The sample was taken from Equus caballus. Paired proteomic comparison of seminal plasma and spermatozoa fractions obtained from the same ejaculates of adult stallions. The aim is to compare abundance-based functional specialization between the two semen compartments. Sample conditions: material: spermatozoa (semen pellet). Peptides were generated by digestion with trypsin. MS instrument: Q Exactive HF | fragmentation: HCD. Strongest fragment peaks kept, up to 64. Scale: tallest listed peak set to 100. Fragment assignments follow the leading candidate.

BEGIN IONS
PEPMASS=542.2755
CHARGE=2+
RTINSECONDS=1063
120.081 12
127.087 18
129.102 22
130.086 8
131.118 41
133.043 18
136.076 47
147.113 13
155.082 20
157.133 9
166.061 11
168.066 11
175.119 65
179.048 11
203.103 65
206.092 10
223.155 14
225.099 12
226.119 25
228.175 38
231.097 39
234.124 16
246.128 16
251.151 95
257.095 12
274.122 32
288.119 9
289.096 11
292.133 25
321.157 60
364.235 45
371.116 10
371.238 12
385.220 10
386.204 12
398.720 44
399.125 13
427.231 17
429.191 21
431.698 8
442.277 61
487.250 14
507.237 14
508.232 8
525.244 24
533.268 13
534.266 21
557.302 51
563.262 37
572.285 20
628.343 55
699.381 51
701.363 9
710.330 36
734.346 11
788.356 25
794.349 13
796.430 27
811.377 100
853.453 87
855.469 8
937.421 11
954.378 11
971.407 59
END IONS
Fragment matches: {"y1 +R": 175.119, "y3 +PV": 371.238, "y4 +A": 442.277, "y5 +D": 557.302, "y6 +A": 628.343, "y7 +A": 699.381, "y8 +P": 796.430, "y8(2+)": 398.720, "y9 +G": 853.453, "y9(2+)": 427.231, "b2 +TE": 231.097, "b3 +G": 288.119, "a2": 203.103, "precursor-H2O(2+)": 533.268, "GPA internal": 226.119}
Peptide candidates:
  TEGPAADAPVR (very high, 99%)
Modified residues: none; Molecular formula: C45H74N14O17; Monoisotopic mass: 1082.5356 Da; Bond coverage: 8 of 10; Species: Equus caballus; Termini: one end was not made by the enzyme; Stretches of unproven order: T1-E2, P9-V10